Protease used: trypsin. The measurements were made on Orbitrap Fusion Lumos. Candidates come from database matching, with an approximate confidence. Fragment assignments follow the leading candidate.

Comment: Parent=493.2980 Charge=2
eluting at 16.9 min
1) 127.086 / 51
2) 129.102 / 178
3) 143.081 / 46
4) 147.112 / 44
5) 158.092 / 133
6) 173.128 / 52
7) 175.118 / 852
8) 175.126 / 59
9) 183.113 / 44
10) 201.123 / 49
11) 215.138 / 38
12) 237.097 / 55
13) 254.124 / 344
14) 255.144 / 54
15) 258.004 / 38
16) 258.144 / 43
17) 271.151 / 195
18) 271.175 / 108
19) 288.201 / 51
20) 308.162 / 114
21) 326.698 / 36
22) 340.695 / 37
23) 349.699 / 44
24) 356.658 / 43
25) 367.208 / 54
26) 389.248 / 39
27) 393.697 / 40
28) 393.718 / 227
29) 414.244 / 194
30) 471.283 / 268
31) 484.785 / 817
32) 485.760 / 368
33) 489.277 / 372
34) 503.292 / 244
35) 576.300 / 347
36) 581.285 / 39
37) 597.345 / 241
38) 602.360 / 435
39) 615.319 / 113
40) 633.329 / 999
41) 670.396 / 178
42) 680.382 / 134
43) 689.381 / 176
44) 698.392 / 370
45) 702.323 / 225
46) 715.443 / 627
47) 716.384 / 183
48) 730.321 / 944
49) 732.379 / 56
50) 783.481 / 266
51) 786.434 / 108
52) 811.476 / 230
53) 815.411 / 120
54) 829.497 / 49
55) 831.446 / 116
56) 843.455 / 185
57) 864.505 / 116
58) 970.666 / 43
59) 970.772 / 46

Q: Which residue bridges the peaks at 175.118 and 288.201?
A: The residue matching the gap of 113.083 is leucine or isoleucine (L/I), residue mass 113.084.

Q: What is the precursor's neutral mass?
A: With 1.00728 as the proton mass, (m/z − 1.00728) × 2 = 984.581 Da.

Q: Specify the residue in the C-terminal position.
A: Arginine, R.

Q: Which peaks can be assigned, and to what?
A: [(175.118, "y1 +R"), (288.201, "y2 +I"), (389.248, "y3 +T"), (503.292, "y4 +N"), (602.360, "y5 +V"), (715.443, "y6 +I"), (271.151, "b2 +NR"), (597.345, "b5 +IVN"), (698.392, "b6 +T"), (349.699, "b6²⁺"), (811.476, "b7 +I"), (158.092, "y1-NH3"), (271.175, "y2-NH3"), (254.124, "b2-NH3"), (367.208, "b3-NH3"), (680.382, "b6-H2O"), (340.695, "b6-H2O²⁺"), (670.396, "a6"), (783.481, "a7"), (484.785, "parent-NH3²⁺"), (215.138, "int. TI")]

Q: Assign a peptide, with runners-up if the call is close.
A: NRIVNTIR
Est. probability: 0.99
Other possibilities: nothing close
Further peaks fit a co-eluting peptide: RVGGGFAAPR (2+, m/z 494.28): y4 414.244, b8 716.384, y8 732.379, y9 831.446